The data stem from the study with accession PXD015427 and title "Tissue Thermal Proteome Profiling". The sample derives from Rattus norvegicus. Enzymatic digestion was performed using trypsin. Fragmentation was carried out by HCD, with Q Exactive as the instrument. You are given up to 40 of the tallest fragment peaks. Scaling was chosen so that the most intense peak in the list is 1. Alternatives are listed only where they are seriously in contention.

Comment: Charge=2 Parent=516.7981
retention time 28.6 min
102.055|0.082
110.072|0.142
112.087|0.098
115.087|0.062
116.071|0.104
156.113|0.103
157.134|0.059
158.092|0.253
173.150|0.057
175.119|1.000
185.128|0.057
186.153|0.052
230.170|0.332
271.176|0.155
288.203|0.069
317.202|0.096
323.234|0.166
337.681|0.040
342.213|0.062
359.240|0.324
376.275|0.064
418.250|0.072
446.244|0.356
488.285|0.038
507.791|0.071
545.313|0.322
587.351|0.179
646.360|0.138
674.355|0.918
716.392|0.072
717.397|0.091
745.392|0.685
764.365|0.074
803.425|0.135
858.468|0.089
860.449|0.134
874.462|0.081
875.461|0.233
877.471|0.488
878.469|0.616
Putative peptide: (tmt)-SEVEALR
Reliability: near certain
Formula: C41[13C]4H78N11[15N]O15 | Theoretical neutral mass: 1031.5814 Da | Precursor mass error: +0.2 ppm | Cleavages seen: 6 of 6 | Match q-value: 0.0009 | Neutral mass: 1031.582 Da | Residues the ladder does not order: none
Fragment assignments:
102.055|0.082 imm E
110.072|0.142 n/a
112.087|0.098 imm R-NH3
115.087|0.062 n/a
116.071|0.104 n/a
156.113|0.103 n/a
157.134|0.059 internal AL-CO
158.092|0.253 y(1)-NH3
173.150|0.057 n/a
175.119|1.000 y(1)
185.128|0.057 internal AL
186.153|0.052 n/a
230.170|0.332 tag ion
271.176|0.155 y(2)-NH3
288.203|0.069 y(2)
317.202|0.096 b(1)
323.234|0.166 n/a
337.681|0.040 n/a
342.213|0.062 y(3)-NH3
359.240|0.324 y(3)
376.275|0.064 n/a
418.250|0.072 a(2)
446.244|0.356 b(2)
488.285|0.038 y(4)
507.791|0.071 precursor-H2O++
545.313|0.322 b(3)
587.351|0.179 y(5)
646.360|0.138 a(4)
674.355|0.918 b(4)
716.392|0.072 y(6)
717.397|0.091 a(5)
745.392|0.685 b(5)
764.365|0.074 n/a
803.425|0.135 n/a
858.468|0.089 b(6)
860.449|0.134 n/a
874.462|0.081 n/a
875.461|0.233 n/a
877.471|0.488 n/a
878.469|0.616 n/a